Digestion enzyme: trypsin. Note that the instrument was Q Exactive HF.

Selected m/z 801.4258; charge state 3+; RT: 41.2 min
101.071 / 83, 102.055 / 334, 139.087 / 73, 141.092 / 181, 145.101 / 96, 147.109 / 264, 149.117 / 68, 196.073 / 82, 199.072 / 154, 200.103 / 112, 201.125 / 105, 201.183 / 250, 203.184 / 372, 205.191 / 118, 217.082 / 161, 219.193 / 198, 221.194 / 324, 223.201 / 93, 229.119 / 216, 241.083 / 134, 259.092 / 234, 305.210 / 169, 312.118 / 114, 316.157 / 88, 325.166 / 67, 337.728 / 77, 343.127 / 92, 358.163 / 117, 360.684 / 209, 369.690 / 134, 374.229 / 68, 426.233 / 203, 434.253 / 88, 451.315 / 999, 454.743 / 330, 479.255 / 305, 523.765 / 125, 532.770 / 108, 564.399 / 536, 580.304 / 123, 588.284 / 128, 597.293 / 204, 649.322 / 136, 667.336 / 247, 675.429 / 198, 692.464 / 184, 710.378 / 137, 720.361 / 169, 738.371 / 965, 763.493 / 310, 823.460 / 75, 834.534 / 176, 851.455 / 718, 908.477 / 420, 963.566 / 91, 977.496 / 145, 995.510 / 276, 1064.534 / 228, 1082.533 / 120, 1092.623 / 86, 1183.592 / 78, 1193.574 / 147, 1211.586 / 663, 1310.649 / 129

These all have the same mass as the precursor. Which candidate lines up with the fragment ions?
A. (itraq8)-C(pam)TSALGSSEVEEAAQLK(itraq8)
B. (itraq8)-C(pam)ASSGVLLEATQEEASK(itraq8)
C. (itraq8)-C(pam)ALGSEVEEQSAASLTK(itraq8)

Best fit: A
The matched b and y ions number 17 for A, 2 for B and 2 for C.

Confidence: 90%
Labelled peaks: {"101.071": "imm. Q", "102.055": "imm. E", "199.072": "int. SE-H2O", "200.103": "int. AQ", "217.082": "int. SE", "229.119": "int. EV", "241.083": "int. EE-H2O", "259.092": "int. EE", "305.210": "cleaved tag", "451.315": "y1+", "479.255": "b1+", "564.399": "y2+", "580.304": "b2+", "649.322": "b3-H2O+", "667.336": "b3+", "675.429": "y3-NH3+", "692.464": "y3+", "710.378": "a4+", "720.361": "b4-H2O+", "738.371": "b4+", "763.493": "y4+", "823.460": "a5+", "834.534": "y5+", "851.455": "b5+", "908.477": "b6+", "963.566": "y6+", "977.496": "b7-H2O+", "995.510": "b7+", "1064.534": "b8-H2O+", "1082.533": "b8+", "1092.623": "y7+", "1183.592": "a9+", "1193.574": "b9-H2O+", "1211.586": "b9+", "1310.649": "b10+"}